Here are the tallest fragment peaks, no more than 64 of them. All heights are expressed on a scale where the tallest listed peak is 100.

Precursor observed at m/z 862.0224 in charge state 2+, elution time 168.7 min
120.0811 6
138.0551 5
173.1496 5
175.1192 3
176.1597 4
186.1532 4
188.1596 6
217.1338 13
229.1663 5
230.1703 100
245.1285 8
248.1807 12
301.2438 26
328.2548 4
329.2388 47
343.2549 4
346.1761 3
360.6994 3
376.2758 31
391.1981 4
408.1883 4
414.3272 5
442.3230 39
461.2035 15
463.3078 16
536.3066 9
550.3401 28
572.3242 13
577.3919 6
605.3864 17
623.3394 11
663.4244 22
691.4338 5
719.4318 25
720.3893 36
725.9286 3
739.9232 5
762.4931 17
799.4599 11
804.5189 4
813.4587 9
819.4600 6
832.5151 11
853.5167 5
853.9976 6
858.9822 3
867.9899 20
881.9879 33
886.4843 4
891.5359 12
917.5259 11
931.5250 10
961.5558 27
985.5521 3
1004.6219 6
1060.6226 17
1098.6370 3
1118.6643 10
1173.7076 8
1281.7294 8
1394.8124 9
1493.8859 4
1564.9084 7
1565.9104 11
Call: (tmt)-VLYNLEVLSSK(tmt)
Estimated confidence: 99%
Share of listed intensity explained: 61% | Bonds covered: 10 of 10 | From protein: Ubiquitin carboxyl-terminal hydrolase 24 (USP24, Q9UPU5) | Measured neutral mass: 1722.030 Da | Order not fixed by the main ion series: none
Identified fragments: tag ion = 230.1703, b1 = 329.2388, b2 = 442.3230, y1 = 376.2758, y3 = 550.3401, b6 = 961.5558, a1 = 301.2438, b4 = 719.4318, y4 = 663.4244, b7 = 1060.6226, b3 = 605.3864, y5 = 762.4931, y2 = 463.3078, y6 = 891.5359, b5 = 832.5151, y8 = 1118.6643, y10 = 1394.8124, b8 = 1173.7076, y9 = 1281.7294, y7 = 1004.6219, a3 = 577.3919, a2 = 414.3272, parent-NH3^2 = 853.5167, a4 = 691.4338, LYN internal = 391.1981, a5 = 804.5189

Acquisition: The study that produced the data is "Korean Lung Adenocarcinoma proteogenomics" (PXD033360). Material from Homo sapiens was analysed. The protease used was trypsin. MS instrument: Q Exactive | fragmentation: HCD.